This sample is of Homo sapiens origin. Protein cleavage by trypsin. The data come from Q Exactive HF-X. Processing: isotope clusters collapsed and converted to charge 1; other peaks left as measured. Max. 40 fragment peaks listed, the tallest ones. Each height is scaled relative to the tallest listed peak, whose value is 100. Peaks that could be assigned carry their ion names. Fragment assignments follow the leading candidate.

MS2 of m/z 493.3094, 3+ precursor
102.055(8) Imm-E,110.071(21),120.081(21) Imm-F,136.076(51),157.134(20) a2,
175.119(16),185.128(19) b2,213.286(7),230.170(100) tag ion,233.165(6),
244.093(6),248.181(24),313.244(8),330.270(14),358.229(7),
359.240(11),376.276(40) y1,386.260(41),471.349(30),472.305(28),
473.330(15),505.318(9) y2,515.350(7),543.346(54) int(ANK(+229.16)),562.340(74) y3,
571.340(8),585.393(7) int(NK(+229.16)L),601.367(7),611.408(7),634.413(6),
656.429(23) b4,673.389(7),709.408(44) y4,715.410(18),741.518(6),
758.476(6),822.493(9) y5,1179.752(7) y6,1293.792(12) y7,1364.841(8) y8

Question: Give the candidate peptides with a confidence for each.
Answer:
  IANK(+229.16)LFGEK(+229.16) (prob. 99%)

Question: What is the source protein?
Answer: Serpin B3 (SERPINB3, P29508), residues 103 to 111 (not unique: other genes encoding it, 1).

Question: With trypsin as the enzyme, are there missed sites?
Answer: Yes; the enzyme missed 1, after K4.

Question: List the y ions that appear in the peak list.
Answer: y1, y2, y3, y4, y5, y6, y7 and y8.

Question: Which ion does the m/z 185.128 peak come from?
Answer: m/z 185.128, ion b2, the first 2 residues (IA), charge 1+.